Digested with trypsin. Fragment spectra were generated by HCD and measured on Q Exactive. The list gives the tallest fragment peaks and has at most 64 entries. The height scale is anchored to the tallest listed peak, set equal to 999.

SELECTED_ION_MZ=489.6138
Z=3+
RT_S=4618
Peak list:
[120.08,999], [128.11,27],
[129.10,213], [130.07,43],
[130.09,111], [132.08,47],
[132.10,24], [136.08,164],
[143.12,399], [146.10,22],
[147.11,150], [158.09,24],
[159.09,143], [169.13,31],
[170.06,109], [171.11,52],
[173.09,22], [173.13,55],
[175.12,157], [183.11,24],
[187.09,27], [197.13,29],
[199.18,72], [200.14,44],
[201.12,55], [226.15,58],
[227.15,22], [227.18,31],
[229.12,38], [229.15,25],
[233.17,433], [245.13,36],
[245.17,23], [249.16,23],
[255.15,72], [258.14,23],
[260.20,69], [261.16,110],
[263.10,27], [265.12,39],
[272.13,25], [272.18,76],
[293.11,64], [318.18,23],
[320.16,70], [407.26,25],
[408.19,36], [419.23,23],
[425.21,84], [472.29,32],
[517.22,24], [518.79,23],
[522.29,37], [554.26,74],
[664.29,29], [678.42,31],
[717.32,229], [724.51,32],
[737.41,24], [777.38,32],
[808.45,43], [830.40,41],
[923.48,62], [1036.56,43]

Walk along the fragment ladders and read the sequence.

Precursor (3+) at m/z 489.6138: neutral mass 1465.820 Da.

For the y series, read from the C-terminus and start from water plus a proton (19.018):
y1 147.11: +128.09 = K
y2 260.20: +113.09 = L/I
y3 407.26: +147.06 = F
y4 522.29: +115.03 = D
y6 737.41: +215.12 = perhaps K + S (order unknown)
y7 808.45: +71.04 = A
y8 923.48: +115.03 = D
y9 1036.56: +113.08 = L/I
From the final y ion to the whole peptide (MH+): 430.27 = unidentified residues

b ladder from the N-terminus, baseline proton = 1.007:
b2 171.11: +170.10 = perhaps A + V, or G + L/I (order unknown)
b3 318.18: +147.07 = F

Between the cleavages of b 318.18 and y 1036.56, by the precursor mass: 113.09 = L/I

From these steps alone: (170.10 Da)FLLDA(215.12 Da)DFLK. Read L as L or I.

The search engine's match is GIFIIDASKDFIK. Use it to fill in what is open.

Gap 170.10 -> GI (170.106)
Gap 215.12 -> SK (215.127)
Whole peptide: calculated 1465.818 Da, measured 1465.820.

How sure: very strong, 99%
Matched peaks: 120.08 imm. F, 129.10 y(1)-H2O, 130.09 y(1)-NH3, 143.12 a(2), 147.11 y(1), 171.11 b(2), 260.20 y(2), 318.18 b(3), 407.26 y(3), 518.79 y(9)²⁺, 522.29 y(4), 737.41 y(6), 808.45 y(7), 923.48 y(8), 1036.56 y(9)